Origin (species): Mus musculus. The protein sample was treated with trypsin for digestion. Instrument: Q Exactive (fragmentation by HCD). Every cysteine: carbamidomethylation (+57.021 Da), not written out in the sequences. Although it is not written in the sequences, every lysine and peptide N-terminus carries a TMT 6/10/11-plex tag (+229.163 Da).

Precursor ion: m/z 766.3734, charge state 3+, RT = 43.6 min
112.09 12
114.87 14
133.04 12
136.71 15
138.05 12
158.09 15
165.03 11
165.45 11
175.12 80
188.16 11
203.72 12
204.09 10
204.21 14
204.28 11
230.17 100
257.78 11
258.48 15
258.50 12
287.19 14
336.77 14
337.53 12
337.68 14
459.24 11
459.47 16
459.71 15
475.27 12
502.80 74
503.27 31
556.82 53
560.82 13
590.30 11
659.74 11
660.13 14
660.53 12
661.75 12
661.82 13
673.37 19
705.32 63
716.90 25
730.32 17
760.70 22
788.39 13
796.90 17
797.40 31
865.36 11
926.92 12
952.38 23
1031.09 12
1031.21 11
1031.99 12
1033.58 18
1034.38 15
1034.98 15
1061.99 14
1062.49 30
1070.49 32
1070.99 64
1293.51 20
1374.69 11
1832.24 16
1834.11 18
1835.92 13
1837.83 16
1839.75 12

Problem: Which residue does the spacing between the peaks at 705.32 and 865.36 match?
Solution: A gap of 160.04 fits cysteine (C) with carbamidomethylation, residue mass 160.03.

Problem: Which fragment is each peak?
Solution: imm. R-17 112.09, imm. C(cam) 133.04, y1-17 158.09, y1 175.12, whole tag 230.17, b1 287.19, a3 475.27, y7^2 502.80, b3 503.27, b4 590.30, y10^2 673.37, b5 705.32, precursor-17^3 760.70, y12-17^2 788.39, y12^2 796.90, y12^2 M+1 797.40, b6 865.36, b7 952.38, b10 1293.51

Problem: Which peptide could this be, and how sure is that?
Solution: GSESDCSPEDKNSVTAR (prob. 99%)

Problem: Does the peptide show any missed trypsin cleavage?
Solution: 1 in total, after K11.

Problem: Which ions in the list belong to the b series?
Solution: b1, b3, b4, b5, b6, b7 and b10.

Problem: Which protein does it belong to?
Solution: G patch domain-containing protein 8 (Gpatch8, A2A6A1), residues 1079 to 1095.

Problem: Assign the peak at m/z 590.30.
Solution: The ion observed at m/z 590.30 is b4. It represents the first 4 residues (GSES), charge 1+.